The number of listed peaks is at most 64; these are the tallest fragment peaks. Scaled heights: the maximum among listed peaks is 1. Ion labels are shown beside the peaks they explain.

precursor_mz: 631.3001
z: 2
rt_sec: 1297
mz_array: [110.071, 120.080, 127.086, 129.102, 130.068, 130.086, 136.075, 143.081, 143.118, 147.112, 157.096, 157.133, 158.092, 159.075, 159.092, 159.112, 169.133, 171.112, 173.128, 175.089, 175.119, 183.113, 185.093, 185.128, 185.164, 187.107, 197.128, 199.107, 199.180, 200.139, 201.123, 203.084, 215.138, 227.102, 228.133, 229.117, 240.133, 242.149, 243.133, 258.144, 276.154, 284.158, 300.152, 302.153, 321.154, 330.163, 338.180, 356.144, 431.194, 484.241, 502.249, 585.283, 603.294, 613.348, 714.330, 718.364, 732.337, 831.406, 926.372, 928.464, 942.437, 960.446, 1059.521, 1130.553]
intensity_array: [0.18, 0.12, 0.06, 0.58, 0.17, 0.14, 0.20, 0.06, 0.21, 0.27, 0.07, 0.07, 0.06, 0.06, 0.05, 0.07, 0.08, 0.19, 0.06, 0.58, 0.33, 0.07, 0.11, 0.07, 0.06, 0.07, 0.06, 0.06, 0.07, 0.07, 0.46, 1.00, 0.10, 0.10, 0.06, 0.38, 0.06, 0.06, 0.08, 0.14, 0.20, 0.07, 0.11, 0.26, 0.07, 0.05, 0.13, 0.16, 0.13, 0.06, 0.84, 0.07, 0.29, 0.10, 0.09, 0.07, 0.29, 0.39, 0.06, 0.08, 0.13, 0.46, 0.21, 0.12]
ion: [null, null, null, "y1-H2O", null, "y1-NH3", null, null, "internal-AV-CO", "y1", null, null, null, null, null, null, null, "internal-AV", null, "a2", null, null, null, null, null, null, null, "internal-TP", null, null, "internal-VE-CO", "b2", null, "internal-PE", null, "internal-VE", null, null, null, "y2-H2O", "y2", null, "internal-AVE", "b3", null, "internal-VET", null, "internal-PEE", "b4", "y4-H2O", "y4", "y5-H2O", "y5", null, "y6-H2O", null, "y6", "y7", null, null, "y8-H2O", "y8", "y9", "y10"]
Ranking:
1. MAVEVETPEEK (prob. 99%)
Theoretical neutral mass: 1260.5908 Da | Mass error: -4.1 ppm | Matched intensity: 72% | Bonds covered: 9 of 10 | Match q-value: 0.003 | Specificity: one end was not made by the enzyme | Stretches of unproven order: P8-E9

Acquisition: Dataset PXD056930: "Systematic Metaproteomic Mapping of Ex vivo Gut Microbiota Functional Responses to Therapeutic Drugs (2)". Recorded for this sample: organism: human gut metagenome; material: feces (ex vivo cultured gut microbiota). The peptides result from digestion with trypsin. Fragmentation by HCD; spectra measured on Orbitrap Exploris 480.